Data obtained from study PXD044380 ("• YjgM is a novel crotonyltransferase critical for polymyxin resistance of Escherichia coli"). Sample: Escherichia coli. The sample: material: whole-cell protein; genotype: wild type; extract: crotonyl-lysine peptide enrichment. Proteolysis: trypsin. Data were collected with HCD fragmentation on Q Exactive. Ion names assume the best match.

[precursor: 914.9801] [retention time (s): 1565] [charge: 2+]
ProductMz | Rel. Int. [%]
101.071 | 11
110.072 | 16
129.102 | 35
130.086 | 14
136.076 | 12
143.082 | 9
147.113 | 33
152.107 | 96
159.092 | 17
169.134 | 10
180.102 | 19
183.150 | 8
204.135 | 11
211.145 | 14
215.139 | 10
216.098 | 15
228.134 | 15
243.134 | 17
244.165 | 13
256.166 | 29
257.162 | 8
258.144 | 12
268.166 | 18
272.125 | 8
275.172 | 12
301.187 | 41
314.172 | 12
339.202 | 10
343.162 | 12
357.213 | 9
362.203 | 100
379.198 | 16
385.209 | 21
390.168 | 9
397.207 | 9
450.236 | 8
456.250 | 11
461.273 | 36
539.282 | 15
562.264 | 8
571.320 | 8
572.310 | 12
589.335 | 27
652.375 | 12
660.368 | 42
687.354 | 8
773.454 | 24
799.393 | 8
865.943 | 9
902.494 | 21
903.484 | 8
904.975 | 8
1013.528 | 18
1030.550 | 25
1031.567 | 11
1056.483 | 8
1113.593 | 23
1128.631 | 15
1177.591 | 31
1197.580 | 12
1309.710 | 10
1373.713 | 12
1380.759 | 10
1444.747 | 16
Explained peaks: 147.11 y1 +K; 275.17 y2 +Q; 362.20 y3 +S; 461.27 y4 +V; 589.34 y5 +Q; 660.37 y6 +A; 773.45 y7 +L; 902.49 y8 +E; 1030.55 y9 +Q; 1177.59 y10 +M[Oxidation]; 1373.71 y11 +K[Crotonyl]; 687.35 y11^2+; 1444.75 y12 +A; 143.08 b2 +AA; 256.17 b3 +I; 385.21 b4 +E; 456.25 b5 +A; 652.38 b6 +K[Crotonyl]; 799.39 b7 +M[Oxidation]; 129.10 y1-18; 130.09 y1-17; 257.16 y2-18; 258.14 y2-17; 571.32 y5-18; 572.31 y5-17; 1013.53 y9-17; 1113.59 y10-64; 1309.71 y11-64; 357.21 a4; 215.14 internal-IE-28; 216.10 internal-SQ; 228.13 internal-QV; 243.13 internal-IE; 268.17 internal-AK[Crotonyl]; 314.17 internal-AIE; 379.20 internal-EAK[Crotonyl]-18; 397.21 internal-EAK[Crotonyl]; 101.07 Imm-Q
Call: AAIEAK[Crotonyl]M[Oxidation]QELAQVSQK
Posterior probability: 99%
Alternative assignments: none close
Formula: C78H133N21O27S
Matched intensity: 65%
Bond coverage: 14 of 15
Protein match: Chaperone protein DnaK (dnaK, P0A6Z0)
Taxon: Escherichia coli
Precursor neutral mass: 1827.946 Da
Stretches of unproven order: none